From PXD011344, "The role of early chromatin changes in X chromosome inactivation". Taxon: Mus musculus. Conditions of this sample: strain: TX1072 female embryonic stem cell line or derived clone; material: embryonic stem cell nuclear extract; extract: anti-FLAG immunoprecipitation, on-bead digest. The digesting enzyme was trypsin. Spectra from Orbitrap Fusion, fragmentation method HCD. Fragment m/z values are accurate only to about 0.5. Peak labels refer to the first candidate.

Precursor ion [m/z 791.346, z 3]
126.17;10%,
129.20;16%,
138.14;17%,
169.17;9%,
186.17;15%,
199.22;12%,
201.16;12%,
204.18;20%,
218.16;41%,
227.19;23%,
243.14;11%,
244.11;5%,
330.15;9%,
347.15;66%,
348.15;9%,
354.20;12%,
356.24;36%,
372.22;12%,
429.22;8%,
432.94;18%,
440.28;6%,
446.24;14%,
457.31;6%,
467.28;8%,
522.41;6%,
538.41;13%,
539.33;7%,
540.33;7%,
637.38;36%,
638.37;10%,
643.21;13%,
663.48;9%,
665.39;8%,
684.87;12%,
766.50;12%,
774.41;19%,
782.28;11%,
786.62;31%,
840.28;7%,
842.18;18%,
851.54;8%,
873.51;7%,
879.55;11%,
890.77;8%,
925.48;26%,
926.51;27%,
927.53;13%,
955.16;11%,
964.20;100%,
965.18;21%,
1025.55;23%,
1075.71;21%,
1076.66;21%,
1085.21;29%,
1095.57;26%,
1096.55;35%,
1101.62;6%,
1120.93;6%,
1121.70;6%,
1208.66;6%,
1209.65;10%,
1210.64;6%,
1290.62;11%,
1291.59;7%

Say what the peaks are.
y4 (540.33), y5 +P (637.38), y6 +H (774.41), y7 +V (873.51), y9 +DL (1101.62), y13++ (786.62), y16++ +PEE (964.20), y16+++ (643.21), b2 +NC (218.16), b3 +E (347.15), b4 +V (446.24), y1-H2O (129.20), y4-H2O (522.41), y16-H2O++ (955.16), b2-NH3 (201.16), b3-NH3 (330.15), b4-NH3 (429.22), b12-H2O++ (684.87), y5 isotope (638.37)

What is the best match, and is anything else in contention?
NCEVPEEPEDEDLVHPTYEK
Certainty: high

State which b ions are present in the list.
b2, b3 and b4.